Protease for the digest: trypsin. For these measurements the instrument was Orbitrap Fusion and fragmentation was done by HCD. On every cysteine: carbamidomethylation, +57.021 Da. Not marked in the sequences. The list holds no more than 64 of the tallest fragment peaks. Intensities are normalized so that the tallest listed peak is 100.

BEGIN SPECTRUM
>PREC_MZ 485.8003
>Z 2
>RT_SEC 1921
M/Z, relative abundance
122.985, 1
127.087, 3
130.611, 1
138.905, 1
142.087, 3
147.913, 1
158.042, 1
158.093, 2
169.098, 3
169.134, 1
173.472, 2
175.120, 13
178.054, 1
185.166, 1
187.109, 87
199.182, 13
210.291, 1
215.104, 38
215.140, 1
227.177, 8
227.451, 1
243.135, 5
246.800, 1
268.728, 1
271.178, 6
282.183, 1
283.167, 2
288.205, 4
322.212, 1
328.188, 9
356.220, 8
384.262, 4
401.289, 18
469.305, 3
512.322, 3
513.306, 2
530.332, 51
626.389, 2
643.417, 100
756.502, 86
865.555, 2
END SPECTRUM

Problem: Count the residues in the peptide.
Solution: 8 residues long.

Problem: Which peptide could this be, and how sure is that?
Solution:
- DVILELLR, probability 0.99

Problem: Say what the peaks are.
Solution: y1-17 at 158.093, y1 at 175.120, a2 at 187.109, int(IL-28) at 199.182, b2 at 215.104, int(LE-28) at 215.140, int(IL) at 227.177, int(LE) at 243.135, y2-17 at 271.178, y2 at 288.205, y5(2+) at 322.212, b3 at 328.188, int(ILE) at 356.220, y3-17 at 384.262, y3 at 401.289, int(ILEL) at 469.305, y4-18 at 512.322, y4-17 at 513.306, y4 at 530.332, y5-17 at 626.389, y5 at 643.417, y6 at 756.502

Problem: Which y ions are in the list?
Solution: y1, y2, y3, y4, y5 and y6.

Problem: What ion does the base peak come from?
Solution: Peak m/z 643.417 -> y5: the last 5 residues (LELLR), charge 1+.

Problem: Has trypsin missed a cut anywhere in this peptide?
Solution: None.

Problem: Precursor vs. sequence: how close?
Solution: The deviation from the calculated m/z of 485.8002 is +0.2 ppm.